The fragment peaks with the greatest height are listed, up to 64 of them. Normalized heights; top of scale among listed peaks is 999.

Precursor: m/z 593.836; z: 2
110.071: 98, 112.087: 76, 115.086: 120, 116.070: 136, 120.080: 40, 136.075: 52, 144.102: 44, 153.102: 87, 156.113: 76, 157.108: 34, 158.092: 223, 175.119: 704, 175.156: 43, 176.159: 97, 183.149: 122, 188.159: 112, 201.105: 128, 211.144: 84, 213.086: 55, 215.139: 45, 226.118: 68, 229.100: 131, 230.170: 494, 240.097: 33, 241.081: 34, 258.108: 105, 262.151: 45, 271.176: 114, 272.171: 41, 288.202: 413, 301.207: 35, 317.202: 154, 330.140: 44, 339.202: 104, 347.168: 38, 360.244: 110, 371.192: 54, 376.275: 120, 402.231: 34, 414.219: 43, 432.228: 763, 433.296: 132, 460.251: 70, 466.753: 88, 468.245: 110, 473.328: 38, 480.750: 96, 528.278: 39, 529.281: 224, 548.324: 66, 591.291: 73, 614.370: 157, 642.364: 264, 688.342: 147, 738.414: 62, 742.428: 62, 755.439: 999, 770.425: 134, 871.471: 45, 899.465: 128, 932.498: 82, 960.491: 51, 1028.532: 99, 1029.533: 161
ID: [+229.1629]-SDPIQEIR
Reliability: 99%
PTMs: a TMT 6/10/11-plex tag on the N-terminus
Chemical formula: C48[13C]4H88N13[15N]O17
Calculated mass: 1185.6556 Da
Matched intensity: 67%
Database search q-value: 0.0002
Source protein: Endoplasmic reticulum resident protein 44 (ERP44, Q9BS26)
Position in protein: 141-148
Taxon: Homo sapiens
Measured neutral mass: 1185.657 Da
Marked peaks: {"imm. R-NH3": 112.09, "y1-H2O": 157.11, "y1-NH3": 158.09, "y1": 175.12, "int PI-CO": 183.15, "int PI": 211.14, "int DP": 213.09, "cleaved tag": 230.17, "int QE-H2O": 240.10, "int QE": 258.11, "y2-NH3": 271.18, "y2": 288.20, "b1": 317.20, "int PIQ": 339.20, "int IQE": 371.19, "b2-H2O": 414.22, "b2": 432.23, "int PIQE": 468.25, "y4-NH3": 528.28, "b3": 529.28, "a4": 614.37, "b4": 642.36, "y6-NH3": 738.41, "a5": 742.43, "y6": 755.44, "b5": 770.43, "a6": 871.47, "b6": 899.47}
Further peaks fit a co-eluting peptide: [+229.1629]-REGTGTEMPMIGDR/3 at m/z 593.63, with y3 347.17, y4 460.25, y5 591.29, y6 688.34, b7 960.49

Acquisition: organism=Homo sapiens. Conditions of this sample: strain: KKU-213; material: biliary tract cancer cells; extract: whole proteome. The peptides result from digestion with trypsin. MS instrument: Q Exactive.